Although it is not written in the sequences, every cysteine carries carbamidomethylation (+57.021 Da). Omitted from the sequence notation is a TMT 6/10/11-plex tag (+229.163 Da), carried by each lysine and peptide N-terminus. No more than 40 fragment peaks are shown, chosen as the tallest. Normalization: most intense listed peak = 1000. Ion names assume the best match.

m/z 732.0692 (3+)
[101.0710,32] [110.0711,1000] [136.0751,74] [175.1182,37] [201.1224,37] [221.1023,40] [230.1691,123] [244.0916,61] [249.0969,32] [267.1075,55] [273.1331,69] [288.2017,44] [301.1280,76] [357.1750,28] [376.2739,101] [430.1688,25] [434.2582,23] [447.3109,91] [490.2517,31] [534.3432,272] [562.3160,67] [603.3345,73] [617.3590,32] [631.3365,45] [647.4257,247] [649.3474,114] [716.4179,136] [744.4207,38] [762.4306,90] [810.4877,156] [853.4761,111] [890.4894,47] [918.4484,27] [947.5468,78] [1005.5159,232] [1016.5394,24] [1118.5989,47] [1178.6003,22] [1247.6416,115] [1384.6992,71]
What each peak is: 101.07 Q immonium, 110.07 H immonium, 136.08 Y immonium, 201.12 internal SL, 230.17 intact tag, 244.09 internal QD, 249.10 internal EH-H2O, 267.11 internal EH, 273.13 internal HY-CO, 301.13 internal HY, 357.18 internal LQD, 376.27 y1, 430.17 internal EHY, 434.26 b2, 447.31 y2, 534.34 y3, 562.32 b4, 631.34 b5-H2O, 647.43 y4, 649.35 b5, 744.42 b6-H2O, 762.43 b6, 810.49 y5, 890.49 b7, 947.55 y6, 1005.52 b8, 1118.60 b9, 1247.64 b10, 1384.70 b11
First choice: GFGASLQDIEHYISAK
Estimated probability: 99%
Other candidates: none found
PTMs: only the fixed ones
Elemental formula: C94[13C]8H158N22[15N]2O29
Share of listed intensity explained: 86%
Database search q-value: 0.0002
Protein match: Uncharacterized protein (NEMVEDRAFT_v1g232381, A7RX56)
Organism: Nematostella vectensis
Precursor neutral mass: 2193.186 Da
Residues whose order the peaks leave open: G1-F2, G3-A4

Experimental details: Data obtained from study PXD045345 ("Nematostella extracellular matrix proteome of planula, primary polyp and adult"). The sample was prepared from Nematostella vectensis. The proteins were cleaved with trypsin. MS used: Q Exactive.